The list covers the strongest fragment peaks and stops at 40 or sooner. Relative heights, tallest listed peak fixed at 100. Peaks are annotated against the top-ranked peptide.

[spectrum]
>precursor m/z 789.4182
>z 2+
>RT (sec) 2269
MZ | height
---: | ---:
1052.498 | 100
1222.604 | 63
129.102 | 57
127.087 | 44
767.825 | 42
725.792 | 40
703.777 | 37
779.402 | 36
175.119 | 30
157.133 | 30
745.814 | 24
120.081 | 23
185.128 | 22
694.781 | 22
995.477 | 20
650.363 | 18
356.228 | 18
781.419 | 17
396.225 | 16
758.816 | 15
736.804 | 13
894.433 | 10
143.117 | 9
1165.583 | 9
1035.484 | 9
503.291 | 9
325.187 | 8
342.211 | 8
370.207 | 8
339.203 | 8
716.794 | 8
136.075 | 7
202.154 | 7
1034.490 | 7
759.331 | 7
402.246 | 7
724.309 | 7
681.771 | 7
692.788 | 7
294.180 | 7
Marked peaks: 175.119: y1 | 402.246: y3 | 503.291: y4 | 650.363: y5 | 779.402: y6 | 894.433: y7 | 995.477: y8 | 1052.498: y9 | 1165.583: y10 | 1222.604: y11 | 356.228: b3 | 1034.490: y9-H2O | 339.203: b3-NH3 | 396.225: b4-NH3 | 781.419: b8-H2O | 120.081: imm. F
Sequence: (carb)-ALKGIGTDEFTLNR
Confidence in the match: very strong
Matched intensity: 47%
Bond coverage: 10 of 13
From protein: Annexin A3 (ANXA3, P12429)
Position in protein: 261-274
Taxon: Homo sapiens

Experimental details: The sample comes from Homo sapiens. The sample: material: lung tissue; clinical group: adjacent non-tumor lung; method: label-free LC-MS/MS, Q Exactive, basic reversed-phase fractionation; fraction: bRPLC fraction 07. Protein cleavage by trypsin. Fragmentation was carried out by HCD.